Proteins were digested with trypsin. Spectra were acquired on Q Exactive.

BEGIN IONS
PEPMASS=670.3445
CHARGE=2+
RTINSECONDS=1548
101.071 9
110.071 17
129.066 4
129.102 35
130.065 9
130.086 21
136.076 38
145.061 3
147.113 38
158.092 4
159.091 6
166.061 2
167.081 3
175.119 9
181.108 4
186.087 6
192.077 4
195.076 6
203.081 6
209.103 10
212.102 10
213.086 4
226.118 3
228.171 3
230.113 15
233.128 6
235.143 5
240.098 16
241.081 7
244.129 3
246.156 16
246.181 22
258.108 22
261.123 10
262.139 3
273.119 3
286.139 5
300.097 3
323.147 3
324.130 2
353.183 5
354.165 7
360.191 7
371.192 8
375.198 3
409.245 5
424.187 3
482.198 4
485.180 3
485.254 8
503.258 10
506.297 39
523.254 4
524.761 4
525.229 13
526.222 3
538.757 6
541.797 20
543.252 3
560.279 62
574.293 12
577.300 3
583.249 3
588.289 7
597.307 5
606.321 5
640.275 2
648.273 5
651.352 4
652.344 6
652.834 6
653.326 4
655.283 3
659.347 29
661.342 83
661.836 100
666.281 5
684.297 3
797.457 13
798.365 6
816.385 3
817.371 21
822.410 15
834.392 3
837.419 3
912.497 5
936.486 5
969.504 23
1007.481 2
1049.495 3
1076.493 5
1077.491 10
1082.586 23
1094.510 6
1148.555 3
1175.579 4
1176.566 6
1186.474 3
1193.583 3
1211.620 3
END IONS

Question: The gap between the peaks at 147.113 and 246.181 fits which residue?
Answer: The gap is 99.068, which matches valine (V), residue mass 99.068.

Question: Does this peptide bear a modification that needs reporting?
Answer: No modification to report.

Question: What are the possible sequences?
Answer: {"QELGDKYPYVK": "99%"}

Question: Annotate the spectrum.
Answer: 101.071: a1+, 129.102: y1-H2O+, 130.086: y1-NH3+, 136.076: imm(Y), 147.113: y1+, 228.171: y2-H2O+, 230.113: a2+, 233.128: YP-CO internal, 240.098: b2-H2O+, 241.081: b2-NH3+, 244.129: DK internal, 246.181: y2+, 258.108: b2+, 261.123: YP internal, 286.139: LGD internal, 353.183: b3-H2O+, 354.165: b3-NH3+, 360.191: PYV internal, 371.192: b3+, 409.245: y3+, 424.187: YPY internal, 485.254: y8++, 506.297: y4+, 523.254: YPYV internal, 525.229: b5-H2O+, 538.757: b9-H2O++, 541.797: y9++, 588.289: b10-H2O++, 606.321: y10++, 653.326: b6-H2O+, 661.342: p-H2O++, 661.836: p-NH3++, 797.457: y6+, 816.385: b7-H2O+, 817.371: b7-NH3+, 834.392: b7+, 969.504: y8+, 1077.491: b9-NH3+, 1082.586: y9+, 1094.510: b9+, 1175.579: b10-H2O+, 1176.566: b10-NH3+, 1193.583: b10+, 1211.620: y10+

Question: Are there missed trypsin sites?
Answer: The enzyme failed to cut after K6, giving a count of 1.

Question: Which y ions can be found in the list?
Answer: y1, y2, y3, y4, y6, y8, y9 and y10.

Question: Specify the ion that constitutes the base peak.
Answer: m/z 661.836 is due to p-NH3++, that is, the whole peptide after loss of ammonia.